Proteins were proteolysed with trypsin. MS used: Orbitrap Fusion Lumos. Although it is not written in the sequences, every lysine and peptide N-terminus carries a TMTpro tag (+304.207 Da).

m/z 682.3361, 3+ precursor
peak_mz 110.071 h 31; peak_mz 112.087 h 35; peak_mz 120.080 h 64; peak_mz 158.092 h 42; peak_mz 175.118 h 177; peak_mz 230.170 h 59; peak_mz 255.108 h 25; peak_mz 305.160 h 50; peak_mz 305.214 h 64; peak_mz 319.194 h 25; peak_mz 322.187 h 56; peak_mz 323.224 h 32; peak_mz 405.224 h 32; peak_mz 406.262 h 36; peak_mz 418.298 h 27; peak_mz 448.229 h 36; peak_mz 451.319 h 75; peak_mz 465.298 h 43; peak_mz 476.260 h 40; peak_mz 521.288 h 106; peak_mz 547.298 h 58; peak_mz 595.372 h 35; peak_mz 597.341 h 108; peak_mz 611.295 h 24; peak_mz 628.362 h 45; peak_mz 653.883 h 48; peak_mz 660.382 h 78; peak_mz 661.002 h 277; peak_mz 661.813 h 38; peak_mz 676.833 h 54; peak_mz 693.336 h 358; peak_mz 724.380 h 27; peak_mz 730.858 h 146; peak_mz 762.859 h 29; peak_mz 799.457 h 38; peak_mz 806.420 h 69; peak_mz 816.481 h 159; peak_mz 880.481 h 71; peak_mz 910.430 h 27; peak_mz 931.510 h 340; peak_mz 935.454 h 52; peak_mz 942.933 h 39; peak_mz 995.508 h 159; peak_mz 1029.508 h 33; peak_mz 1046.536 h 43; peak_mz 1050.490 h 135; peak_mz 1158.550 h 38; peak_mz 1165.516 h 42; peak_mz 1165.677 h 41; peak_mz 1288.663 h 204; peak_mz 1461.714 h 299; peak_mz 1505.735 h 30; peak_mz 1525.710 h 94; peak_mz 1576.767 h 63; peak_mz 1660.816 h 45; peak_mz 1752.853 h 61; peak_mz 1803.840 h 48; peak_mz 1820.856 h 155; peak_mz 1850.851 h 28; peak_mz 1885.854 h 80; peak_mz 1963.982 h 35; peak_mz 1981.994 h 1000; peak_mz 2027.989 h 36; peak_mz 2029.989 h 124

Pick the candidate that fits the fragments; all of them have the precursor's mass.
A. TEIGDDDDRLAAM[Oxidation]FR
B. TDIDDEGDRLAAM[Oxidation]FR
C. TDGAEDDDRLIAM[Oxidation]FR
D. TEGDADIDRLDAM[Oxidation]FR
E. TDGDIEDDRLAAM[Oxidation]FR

E

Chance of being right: 99%
Assigned peaks:
mz,ion
112.087,immonium R-NH3
120.080,immonium F
158.092,y1-NH3
175.118,y1
305.160,y2-NH3
305.214,intact tag
322.187,y2
405.224,y3-CH4SO
406.262,b1
476.260,y4-CH4SO
521.288,b2
547.298,y5-CH4SO
611.295,y5
660.382,y6-CH4SO
661.002,precursor-CH4SO 3+
676.833,y11 2+
693.336,b4
724.380,y6
730.858,y13-CH4SO 2+
762.859,y13 2+
806.420,b5
816.481,y7-CH4SO
880.481,y7
931.510,y8-CH4SO
935.454,b6
995.508,y8
1046.536,y9-CH4SO
1050.490,b7
1165.516,b8
1288.663,y11-CH4SO
1505.735,b11
1576.767,b12